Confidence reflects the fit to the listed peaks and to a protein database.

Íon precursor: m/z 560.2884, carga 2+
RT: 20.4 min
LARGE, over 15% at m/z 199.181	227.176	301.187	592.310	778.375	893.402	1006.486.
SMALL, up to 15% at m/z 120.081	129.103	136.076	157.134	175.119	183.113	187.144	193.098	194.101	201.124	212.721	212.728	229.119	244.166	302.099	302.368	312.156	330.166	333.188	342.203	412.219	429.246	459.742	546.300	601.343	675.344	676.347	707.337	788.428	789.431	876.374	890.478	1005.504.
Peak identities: 244.166 (y2 +PK); 301.187 (y3 +G); 429.246 (y4 +Q); 592.310 (y5 +Y); 707.337 (y6 +D); 778.375 (y7 +A); 893.402 (y8 +D); 1006.486 (y9 +L); 227.176 (b2 +LL); 342.203 (b3 +D); 129.103 (y1-H2O); 412.219 (y4-NH3); 876.374 (y8-NH3); 199.181 (a2); 201.124 (internal LD-CO); 229.119 (internal LD); 302.099 (internal DAD); 136.076 (immonium Y)
Putative peptide: LLDADYQGPK
ID confidence: 99%
Formula: C50H78N12O17
Monoisotopic mass: 1118.5608 Da
Share of listed intensity explained: 74%
Backbone bonds with an ion: 8 of 9
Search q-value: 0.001
Stretches of unproven order: P9-K10

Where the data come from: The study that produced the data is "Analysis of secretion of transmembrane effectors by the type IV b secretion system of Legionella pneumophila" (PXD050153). The sample was obtained from Legionella pneumophila. Proteolytic enzyme: trypsin. The measurements used Q Exactive as the mass spectrometer and HCD for fragmentation.